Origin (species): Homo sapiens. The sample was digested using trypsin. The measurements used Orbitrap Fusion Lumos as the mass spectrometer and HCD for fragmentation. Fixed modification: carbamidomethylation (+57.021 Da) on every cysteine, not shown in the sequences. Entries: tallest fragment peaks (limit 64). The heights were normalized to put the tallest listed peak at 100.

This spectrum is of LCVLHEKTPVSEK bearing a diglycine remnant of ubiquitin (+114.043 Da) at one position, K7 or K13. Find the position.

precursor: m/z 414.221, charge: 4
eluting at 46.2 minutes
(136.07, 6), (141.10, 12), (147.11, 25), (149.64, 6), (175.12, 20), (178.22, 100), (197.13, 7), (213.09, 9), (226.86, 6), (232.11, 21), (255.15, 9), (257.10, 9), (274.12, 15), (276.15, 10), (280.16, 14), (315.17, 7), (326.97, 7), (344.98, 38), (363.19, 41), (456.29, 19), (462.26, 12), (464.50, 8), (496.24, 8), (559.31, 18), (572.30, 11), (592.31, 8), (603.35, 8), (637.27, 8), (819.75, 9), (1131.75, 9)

The fragment evidence, y1 at 147.11, y3 at 363.19 and y5 at 559.31, agrees with K7 but not with K13. The peptide is LCVLHEK[GG]TPVSEK, with the modification on K7.

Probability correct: 0.99
Fragment annotation: 147.11: y1 | 276.15: y2 | 363.19: y3 | 462.26: y4 | 559.31: y5 | 280.16: y5++ | 274.12: b2